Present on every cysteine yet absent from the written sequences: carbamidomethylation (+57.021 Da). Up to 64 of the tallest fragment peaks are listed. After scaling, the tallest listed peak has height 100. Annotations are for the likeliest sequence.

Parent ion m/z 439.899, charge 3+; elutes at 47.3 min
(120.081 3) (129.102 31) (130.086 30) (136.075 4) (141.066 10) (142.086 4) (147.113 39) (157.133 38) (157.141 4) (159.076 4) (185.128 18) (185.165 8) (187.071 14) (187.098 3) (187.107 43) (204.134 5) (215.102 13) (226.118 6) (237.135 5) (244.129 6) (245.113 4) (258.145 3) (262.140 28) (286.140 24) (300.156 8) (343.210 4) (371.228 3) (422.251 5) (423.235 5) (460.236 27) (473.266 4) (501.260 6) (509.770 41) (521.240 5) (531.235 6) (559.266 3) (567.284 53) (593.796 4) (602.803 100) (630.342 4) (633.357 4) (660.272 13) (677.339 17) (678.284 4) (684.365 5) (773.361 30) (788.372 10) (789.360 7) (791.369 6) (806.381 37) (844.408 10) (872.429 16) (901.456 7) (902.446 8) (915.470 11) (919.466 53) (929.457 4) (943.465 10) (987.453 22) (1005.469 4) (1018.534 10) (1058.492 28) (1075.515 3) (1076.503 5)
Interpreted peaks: 147.113 y1, 262.140 y2, 521.240 y4, 677.339 y5, 806.381 y6, 919.466 y7, 460.236 y7^2, 1018.534 y8, 509.770 y8^2, 567.284 y9^2, 602.803 y10^2, 185.128 b2, 300.156 b3, 129.102 y1-H2O, 130.086 y1-NH3, 244.129 y2-H2O, 245.113 y2-NH3, 788.372 y6-H2O, 789.360 y6-NH3, 901.456 y7-H2O, 902.446 y7-NH3, 501.260 y8-NH3^2, 593.796 y10-H2O^2, 157.133 a2, 159.076 int(AD-CO), 187.071 int(AD), 187.107 int(DV-CO), 215.102 int(DV), 286.140 int(ADV), 531.235 int(RCVD), 559.266 int(IERC)
Rank 1: IADVIERCVDK (near certain, 99%)
Mods: only the fixed ones
Monoisotopic mass: 1316.6758 Da
Cleavages seen: 9 of 10
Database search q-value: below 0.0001
Stretches of unproven order: C8-V9

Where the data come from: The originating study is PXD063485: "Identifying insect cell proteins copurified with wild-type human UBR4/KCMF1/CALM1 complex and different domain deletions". The analysed material came from Trichoplusia ni. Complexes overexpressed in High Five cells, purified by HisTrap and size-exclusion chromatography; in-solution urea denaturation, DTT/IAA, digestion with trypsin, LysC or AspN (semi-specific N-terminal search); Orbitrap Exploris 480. Sample conditions: strain: High Five cells; material: purified recombinant human UBR4/KCMF1/CALM1 complex with copurified insect proteins; extract: HisTrap affinity and size-exclusion purification. Peptides were generated by digestion with trypsin. The peptide ions were fragmented by HCD; the mass spectrometer was Orbitrap Exploris 480.